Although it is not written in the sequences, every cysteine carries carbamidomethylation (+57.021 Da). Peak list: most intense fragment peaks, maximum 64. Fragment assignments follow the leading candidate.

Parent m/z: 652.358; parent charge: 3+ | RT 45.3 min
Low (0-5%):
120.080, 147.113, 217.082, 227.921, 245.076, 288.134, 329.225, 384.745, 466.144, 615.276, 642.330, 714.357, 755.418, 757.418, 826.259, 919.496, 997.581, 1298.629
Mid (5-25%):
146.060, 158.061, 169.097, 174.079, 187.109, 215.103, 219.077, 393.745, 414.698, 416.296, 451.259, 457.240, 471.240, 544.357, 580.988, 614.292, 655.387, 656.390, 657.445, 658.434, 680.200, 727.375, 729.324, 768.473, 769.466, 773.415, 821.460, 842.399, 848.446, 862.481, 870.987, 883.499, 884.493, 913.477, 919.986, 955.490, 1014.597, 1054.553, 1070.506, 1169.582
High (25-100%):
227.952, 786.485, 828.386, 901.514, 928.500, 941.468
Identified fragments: 901.514 (y7), 941.468 (b8), 828.386 (b7), 928.500 (y15++), 786.485 (y6), 1014.597 (y8), 544.357 (y4), 657.445 (y5), 913.477 (a8), 870.987 (y14++), 919.986 (y15-NH3++), 1169.582 (b10), 884.493 (y7-NH3), 187.109 (a2), 414.698 (b7++), 451.259 (y7++), 883.499 (y7-H2O), 215.103 (b2), 471.240 (b8++), 821.460 (y13++), 416.296 (y3), 862.481 (y14-NH3++), 848.446 (b14++), 769.466 (y6-NH3), 768.473 (y6-H2O), 393.745 (y6++), 1054.553 (b9), 217.082 (internal DE-CO), 329.225 (y5++), 1298.629 (b11), 147.113 (y1), 384.745 (y6-H2O++), 919.496 (y15-H2O++), 245.076 (internal DE), 997.581 (y8-NH3)
Suggested sequence: VDVERDNLIDELQRLK, 99%
Mods: none; Formula: C83H143N25O29; Monoisotopic mass: 1954.0484 Da; Bonds covered: 12 of 15; Measured neutral mass: 1954.052 Da; Stretches of unproven order: E4-N7

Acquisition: Species in the dataset: Mus musculus and Heterocephalus glaber. The sample: extract: in-gel tryptic digest. Cleaved with trypsin. Acquisition details: instrument Orbitrap Exploris 480, fragmentation HCD.